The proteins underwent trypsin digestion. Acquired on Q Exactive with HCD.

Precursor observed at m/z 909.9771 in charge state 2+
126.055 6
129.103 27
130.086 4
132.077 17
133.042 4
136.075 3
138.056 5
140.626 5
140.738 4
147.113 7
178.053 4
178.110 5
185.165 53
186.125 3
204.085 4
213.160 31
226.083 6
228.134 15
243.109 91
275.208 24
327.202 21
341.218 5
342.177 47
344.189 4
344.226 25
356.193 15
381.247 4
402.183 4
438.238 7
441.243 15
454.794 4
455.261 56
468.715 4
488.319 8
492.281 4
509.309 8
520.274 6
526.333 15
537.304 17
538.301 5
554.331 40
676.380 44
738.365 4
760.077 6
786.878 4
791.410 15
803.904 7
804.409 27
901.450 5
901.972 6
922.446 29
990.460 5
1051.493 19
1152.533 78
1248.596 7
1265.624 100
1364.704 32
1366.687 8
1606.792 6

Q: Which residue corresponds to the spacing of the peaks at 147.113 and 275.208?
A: It works out to 128.095, which fits lysine (K) (residue mass 128.095).

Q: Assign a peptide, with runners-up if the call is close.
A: VINQVLTEMDGMNVKK (99%)

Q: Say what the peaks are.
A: {"147.113": "y1", "275.208": "y2", "488.319": "y4", "676.380": "y6", "791.410": "y7", "922.446": "y8", "1051.493": "y9", "1152.533": "y10", "1265.624": "y11", "1364.704": "y12", "1606.792": "y14", "803.904": "y14 2+", "213.160": "b2", "327.202": "b3", "455.261": "b4", "554.331": "b5", "129.103": "y1-H2O", "130.086": "y1-NH3", "1248.596": "y11-NH3", "738.365": "y13-NH3 2+", "438.238": "b4-NH3", "537.304": "b5-NH3", "185.165": "a2", "526.333": "a5", "228.134": "int. IN", "243.109": "int. NQ", "341.218": "int. QVL", "342.177": "int. NQV", "356.193": "int. INQ", "402.183": "int. GMNV"}

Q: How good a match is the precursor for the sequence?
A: A theoretical m/z of 909.9762 puts the error at +0.9 ppm.

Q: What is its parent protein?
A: vesicle-fusing ATPase (NEMVEDRAFT_v1g190325, A7SJ61), residues 595 to 610.

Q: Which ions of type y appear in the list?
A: y1, y2, y4, y6, y7, y8, y9, y10, y11, y12 and y14.